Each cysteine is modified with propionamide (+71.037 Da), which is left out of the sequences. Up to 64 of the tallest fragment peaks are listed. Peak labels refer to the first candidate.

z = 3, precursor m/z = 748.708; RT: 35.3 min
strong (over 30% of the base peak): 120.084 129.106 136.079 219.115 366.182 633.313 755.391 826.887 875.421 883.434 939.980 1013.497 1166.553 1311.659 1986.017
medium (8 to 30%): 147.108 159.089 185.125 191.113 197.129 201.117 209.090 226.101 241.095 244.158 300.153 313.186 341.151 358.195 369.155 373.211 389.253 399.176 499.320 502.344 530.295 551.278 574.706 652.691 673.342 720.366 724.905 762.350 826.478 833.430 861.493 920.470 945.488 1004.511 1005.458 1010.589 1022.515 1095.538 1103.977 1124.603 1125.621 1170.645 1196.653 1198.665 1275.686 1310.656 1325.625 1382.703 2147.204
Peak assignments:
y_15^2+	883.434
y_17^2+	1013.497
b_3	366.182
y_14^2+	826.887
y_16^2+	939.980
y_7	875.421
y_10	1166.553
b_2	219.115
Imm-F	120.084
y_5	633.313
y_6	762.350
y_8	1022.515
y_8-H2O	1004.511
y_8-NH3	1005.458
Proposed peptide: AFFIIDQDKSGFIEEDELK (prob. 99%)
Chemical formula: C103H154N22O34 | Calculated monoisotopic mass: 2243.0998 Da | Matched intensity: 38% | Bonds covered: 9 of 18 | Measured neutral mass: 2243.102 Da

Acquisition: Species: Dicentrarchus labrax. The study tests how high pressure processing (600 MPa, 25 °C, 5 min) affects the quality and shelf life of European sea bass fillets stored at 2 °C, compared with unprocessed control fillets. Label-free SWATH-MS proteomics was run on pooled myofibrillar and sarcoplasmic protein extracts from control and processed fillets after short-term and long-term storage. Recorded for this sample: run type: pooled QC. enzyme=trypsin. MS instrument: TripleTOF 5600.